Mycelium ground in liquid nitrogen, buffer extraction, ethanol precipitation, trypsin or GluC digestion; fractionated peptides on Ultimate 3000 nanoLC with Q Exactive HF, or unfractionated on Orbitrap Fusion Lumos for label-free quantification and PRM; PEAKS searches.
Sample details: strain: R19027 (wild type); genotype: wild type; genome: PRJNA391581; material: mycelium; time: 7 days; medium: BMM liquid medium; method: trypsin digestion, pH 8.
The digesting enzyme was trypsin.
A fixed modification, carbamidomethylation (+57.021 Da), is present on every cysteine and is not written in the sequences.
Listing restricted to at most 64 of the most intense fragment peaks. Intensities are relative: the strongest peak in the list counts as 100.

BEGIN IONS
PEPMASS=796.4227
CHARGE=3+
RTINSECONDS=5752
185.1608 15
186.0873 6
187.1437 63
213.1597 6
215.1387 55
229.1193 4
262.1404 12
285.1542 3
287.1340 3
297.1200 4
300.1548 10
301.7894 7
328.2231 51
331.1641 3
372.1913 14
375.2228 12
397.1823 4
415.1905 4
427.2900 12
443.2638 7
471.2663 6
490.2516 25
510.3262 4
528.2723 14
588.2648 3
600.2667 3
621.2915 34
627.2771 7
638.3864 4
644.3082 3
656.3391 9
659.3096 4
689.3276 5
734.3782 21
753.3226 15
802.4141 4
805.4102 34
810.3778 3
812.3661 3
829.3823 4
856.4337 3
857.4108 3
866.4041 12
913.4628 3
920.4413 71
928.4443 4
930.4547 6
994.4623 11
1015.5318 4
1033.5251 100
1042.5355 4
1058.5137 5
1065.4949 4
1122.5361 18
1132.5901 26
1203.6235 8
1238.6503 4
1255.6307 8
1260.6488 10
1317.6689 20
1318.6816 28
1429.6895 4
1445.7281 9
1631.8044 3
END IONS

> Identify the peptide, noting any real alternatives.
{"TILVTGATGQQGGAVIDALMDLDK": "99%"}

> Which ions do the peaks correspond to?
186.0873 -> int. GQ, 187.1437 -> a2, 213.1597 -> int. LV, 215.1387 -> b2, 229.1193 -> int. ID, 262.1404 -> y2, 285.1542 -> int. GGAV, 287.1340 -> int. TGQ, 300.1548 -> int. IDA, 328.2231 -> b3, 375.2228 -> y3, 415.1905 -> int. TGQQ, 427.2900 -> b4, 490.2516 -> y4, 510.3262 -> b5-18, 621.2915 -> y5, 638.3864 -> b7-18, 734.3782 -> y6, 805.4102 -> y7, 920.4413 -> y8, 930.4547 -> y19^2+, 1033.5251 -> y9, 1132.5901 -> y10, 1203.6235 -> y11, 1260.6488 -> y12, 1317.6689 -> y13, 1318.6816 -> y13 iso1, 1445.7281 -> y14

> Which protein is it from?
NmrA-like domain-containing protein (SMACR_07756, A0A8S8ZQV8), residues 14 to 37.

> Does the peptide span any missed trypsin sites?
The peptide contains none.

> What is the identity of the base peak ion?
The m/z 1033.5251 peak is y9, meaning the last 9 residues (IDALMDLDK), charge 1+.